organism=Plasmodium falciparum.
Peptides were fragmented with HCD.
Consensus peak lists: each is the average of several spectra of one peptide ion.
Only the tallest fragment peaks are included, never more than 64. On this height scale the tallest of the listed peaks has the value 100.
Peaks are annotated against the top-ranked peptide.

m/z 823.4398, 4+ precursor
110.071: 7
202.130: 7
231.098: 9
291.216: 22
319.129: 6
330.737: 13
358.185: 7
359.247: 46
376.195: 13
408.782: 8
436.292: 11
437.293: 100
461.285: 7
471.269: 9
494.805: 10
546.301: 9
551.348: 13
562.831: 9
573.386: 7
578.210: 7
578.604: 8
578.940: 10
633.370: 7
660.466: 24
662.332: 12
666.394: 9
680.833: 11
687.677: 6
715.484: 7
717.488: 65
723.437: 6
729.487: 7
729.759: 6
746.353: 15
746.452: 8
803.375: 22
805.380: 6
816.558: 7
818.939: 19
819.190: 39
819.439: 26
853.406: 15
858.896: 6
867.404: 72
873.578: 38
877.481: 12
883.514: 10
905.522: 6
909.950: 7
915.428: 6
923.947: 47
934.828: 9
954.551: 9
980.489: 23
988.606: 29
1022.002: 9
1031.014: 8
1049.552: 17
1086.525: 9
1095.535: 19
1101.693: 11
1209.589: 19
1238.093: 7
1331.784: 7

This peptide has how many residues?
29 residues.

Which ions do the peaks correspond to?
- 202.130: b1
- 231.098: internal TE
- 291.216: y1
- 330.737: y3^2
- 358.185: b3-H2O
- 359.247: y4^2
- 376.195: b3
- 408.782: y5^2
- 437.293: y6^2
- 471.269: b4-H2O
- 494.805: y7^2
- 546.301: b5
- 551.348: y8^2
- 660.466: y3
- 666.394: y10^2
- 680.833: b14^2
- 717.488: y4
- 746.353: b15^2
- 803.375: b16^2
- 805.380: b8
- 816.558: y5
- 818.939: prec-H2O^4
- 819.190: prec-NH3^4
- 819.439: prec-NH3^4 M+1
- 858.896: b17-NH3^2
- 867.404: b17^2
- 873.578: y6
- 877.481: y23^3
- 915.428: b10-H2O
- 923.947: b18^2
- 934.828: y25^3
- 980.489: b19^2
- 988.606: y7
- 1022.002: b20-H2O^2
- 1031.014: b20^2
- 1086.525: b21-H2O^2
- 1095.535: b21^2
- 1101.693: y8
- 1209.589: b23^2
- 1238.093: b24^2
- 1331.784: y10

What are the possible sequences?
#1 [iTRAQ4plex]-GSSLGDGSGAGDRVMNQLLTEIDGVGPK[iTRAQ4plex]K[iTRAQ4plex] | very strong

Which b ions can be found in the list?
b1, b3, b5, b8, b14, b15, b16, b17, b18, b19, b20, b21, b23 and b24.

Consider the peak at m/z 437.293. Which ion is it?
m/z 437.293 is due to y6^2, that is, the last 6 residues (GVGPKK), charge 2+.